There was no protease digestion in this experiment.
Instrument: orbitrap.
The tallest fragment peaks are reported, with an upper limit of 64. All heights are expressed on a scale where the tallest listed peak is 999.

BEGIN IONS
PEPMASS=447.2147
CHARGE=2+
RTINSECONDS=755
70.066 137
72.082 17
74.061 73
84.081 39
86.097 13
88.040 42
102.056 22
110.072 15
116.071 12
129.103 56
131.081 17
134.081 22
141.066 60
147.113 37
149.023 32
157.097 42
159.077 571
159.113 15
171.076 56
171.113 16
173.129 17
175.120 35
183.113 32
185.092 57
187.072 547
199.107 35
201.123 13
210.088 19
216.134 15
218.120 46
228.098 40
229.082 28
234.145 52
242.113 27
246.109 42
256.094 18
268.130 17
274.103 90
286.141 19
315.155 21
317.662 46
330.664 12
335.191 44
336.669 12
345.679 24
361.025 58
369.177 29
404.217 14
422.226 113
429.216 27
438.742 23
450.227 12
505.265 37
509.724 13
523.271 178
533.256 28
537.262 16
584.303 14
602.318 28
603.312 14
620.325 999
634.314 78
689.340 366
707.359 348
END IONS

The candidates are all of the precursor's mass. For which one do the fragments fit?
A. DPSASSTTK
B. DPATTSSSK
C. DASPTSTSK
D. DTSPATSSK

Candidate C. Ion types: b and y; matched: 2 for A, 2 for B, 9 for C and 3 for D.

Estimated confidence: 99%
Annotated peaks: 70.066: imm. P; 74.061: imm. T; 84.081: imm. K-NH3; 88.040: a1; 129.103: y1-H2O; 147.113: y1; 157.097: internal-SP-CO; 159.077: a2; 171.113: internal-PT-CO; 185.092: internal-SP; 187.072: b2; 199.107: internal-PT; 216.134: y2-H2O; 234.145: y2; 246.109: a3; 256.094: b3-H2O; 268.130: internal-SPT-H2O; 274.103: b3; 286.141: internal-SPT; 335.191: y3; 404.217: y4-H2O; 422.226: y4; 505.265: y5-H2O; 523.271: y5; 602.318: y6-H2O; 620.325: y6; 689.340: y7-H2O; 707.359: y7